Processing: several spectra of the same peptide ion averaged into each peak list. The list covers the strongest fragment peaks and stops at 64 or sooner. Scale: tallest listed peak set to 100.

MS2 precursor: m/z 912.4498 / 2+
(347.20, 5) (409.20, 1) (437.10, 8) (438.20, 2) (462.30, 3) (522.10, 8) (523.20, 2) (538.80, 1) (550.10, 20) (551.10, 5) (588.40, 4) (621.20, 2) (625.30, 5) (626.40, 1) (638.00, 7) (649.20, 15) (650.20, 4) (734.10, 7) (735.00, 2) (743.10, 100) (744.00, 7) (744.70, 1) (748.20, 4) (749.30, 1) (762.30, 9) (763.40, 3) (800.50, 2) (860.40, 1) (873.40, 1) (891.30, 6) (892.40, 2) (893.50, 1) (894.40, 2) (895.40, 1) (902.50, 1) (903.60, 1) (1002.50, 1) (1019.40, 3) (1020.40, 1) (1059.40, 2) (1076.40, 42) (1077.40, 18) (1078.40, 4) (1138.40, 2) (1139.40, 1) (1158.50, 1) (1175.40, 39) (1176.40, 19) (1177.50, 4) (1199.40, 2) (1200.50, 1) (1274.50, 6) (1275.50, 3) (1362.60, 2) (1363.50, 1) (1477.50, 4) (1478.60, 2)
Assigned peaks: y3 +TAR 347.20, y4 +D 462.30, y5 +Y 625.30, y6 +H 762.30, y7 +E 891.30, y8 +Q 1019.40, y9 +G 1076.40, y10 +V 1175.40, y10^2+ 588.40, y11 +V 1274.50, y11^2+ 638.00, y13^2+ +PL 743.10, y14^2+ +D 800.50, b4 437.10, b5 +L 550.10, b6 +V 649.20, b7 +V 748.20, b11 1199.40, b12 +Y 1362.60, b13 +D 1477.50, a5 522.10, b4 isotope 438.20, b5 isotope 551.10, y5 isotope 626.40, b6 isotope 650.20, b7 isotope 749.30, y6 isotope 763.40, y7 isotope 892.40, y8 isotope 1020.40, y9 isotope 1077.40, y10 isotope 1176.40, b11 isotope 1200.50, y11 isotope 1275.50, b12 isotope 1363.50, b13 isotope 1478.60
Best match: Q[-17.0265]LDPLVVGQEHYDTAR 99%
Modifications: cyclisation to pyroglutamate on Q1; Formula: C80H122N22O27; Cleavages seen: 12 of 15; From protein: ATP synthase subunit beta (atpD, P0ABB4); Residues: 344-359; Stretches of unproven order: Q1-L2, T14-R16

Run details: organism=Escherichia coli. Frag. method: CID. Fragment masses are of low resolution, good to about 0.5 m/z.